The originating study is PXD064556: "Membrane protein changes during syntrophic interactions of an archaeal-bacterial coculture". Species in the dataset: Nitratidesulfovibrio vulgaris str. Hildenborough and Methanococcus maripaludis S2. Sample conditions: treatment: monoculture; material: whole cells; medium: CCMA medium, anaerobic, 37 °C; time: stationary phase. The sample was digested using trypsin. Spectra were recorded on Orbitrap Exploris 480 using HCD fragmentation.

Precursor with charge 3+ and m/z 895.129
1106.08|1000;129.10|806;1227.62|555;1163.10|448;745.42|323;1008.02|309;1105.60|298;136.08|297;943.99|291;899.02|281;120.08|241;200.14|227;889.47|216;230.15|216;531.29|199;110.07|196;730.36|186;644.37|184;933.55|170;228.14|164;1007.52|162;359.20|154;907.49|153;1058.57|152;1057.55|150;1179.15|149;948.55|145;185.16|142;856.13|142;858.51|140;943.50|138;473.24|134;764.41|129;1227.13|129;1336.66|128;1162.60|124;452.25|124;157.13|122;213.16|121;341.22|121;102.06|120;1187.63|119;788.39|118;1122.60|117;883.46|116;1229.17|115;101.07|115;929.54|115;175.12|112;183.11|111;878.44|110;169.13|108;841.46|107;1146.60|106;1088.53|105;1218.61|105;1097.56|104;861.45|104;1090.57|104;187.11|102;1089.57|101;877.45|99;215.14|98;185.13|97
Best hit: TKENPVQ(deam)VLVDALENSGPREETTR, fair; else TKENPVQVLVDALEN(deam)SGPREETTR, speculative
Measured neutral mass: 2682.365 Da
Interpreted peaks under the best match:
- 175.12: y1
- 730.36: y13^2
- 943.50: y17^2
- 1008.02: y18^2
- 1057.55: y19^2
- 1106.08: y20^2
- 1163.10: y21^2
- 1227.62: y22^2
- 230.15: b2
- 359.20: b3
- 473.24: b4
- 1089.57: b20^2
- 1097.56: y20-NH3^2
- 1218.61: y22-H2O^2
- 861.45: b16-NH3^2
- 889.47: b17-H2O^2
- 102.06: imm. E